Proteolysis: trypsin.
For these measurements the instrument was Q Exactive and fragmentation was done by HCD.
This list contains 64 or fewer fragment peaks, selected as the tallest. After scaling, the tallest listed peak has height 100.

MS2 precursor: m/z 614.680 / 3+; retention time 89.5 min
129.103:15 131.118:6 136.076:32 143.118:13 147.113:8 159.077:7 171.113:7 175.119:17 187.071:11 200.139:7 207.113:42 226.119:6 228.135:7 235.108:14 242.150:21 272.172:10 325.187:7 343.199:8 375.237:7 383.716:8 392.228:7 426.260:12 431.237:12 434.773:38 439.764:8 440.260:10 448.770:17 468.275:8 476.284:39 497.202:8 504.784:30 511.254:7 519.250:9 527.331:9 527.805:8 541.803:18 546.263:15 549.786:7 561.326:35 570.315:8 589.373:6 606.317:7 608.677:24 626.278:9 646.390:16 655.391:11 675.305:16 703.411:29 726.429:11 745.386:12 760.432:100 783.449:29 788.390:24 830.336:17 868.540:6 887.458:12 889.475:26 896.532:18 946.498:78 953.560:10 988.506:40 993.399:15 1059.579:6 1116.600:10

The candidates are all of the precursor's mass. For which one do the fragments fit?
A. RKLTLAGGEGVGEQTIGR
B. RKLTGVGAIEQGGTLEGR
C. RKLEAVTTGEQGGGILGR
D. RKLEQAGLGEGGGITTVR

RKLEQAGLGEGGGITTVR, listed as D. The matched b and y ions number 1 for A, 1 for B, 2 for C and 21 for D.

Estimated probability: 99%
Peak annotations: 175.12 = y1 | 375.24 = y3 | 476.28 = y4 | 589.37 = y5 | 646.39 = y6 | 703.41 = y7 | 760.43 = y8 | 889.48 = y9 | 946.50 = y10 | 1059.58 = y11 | 1116.60 = y12 | 527.33 = b4 | 655.39 = b5 | 726.43 = b6 | 783.45 = b7 | 392.23 = b7(2+) | 896.53 = b8 | 448.77 = b8(2+) | 953.56 = b9 | 541.80 = b10(2+) | 570.32 = b11(2+) | 383.72 = b7-17(2+) | 439.76 = b8-18(2+) | 440.26 = b8-17(2+) | 468.28 = b9-18(2+) | 868.54 = a8 | 608.68 = prec-18(3+) | 143.12 = int. GL-28 | 159.08 = int. GE-28 | 171.11 = int. GL | 187.07 = int. GE | 228.14 = int. GLG | 242.15 = int. AGL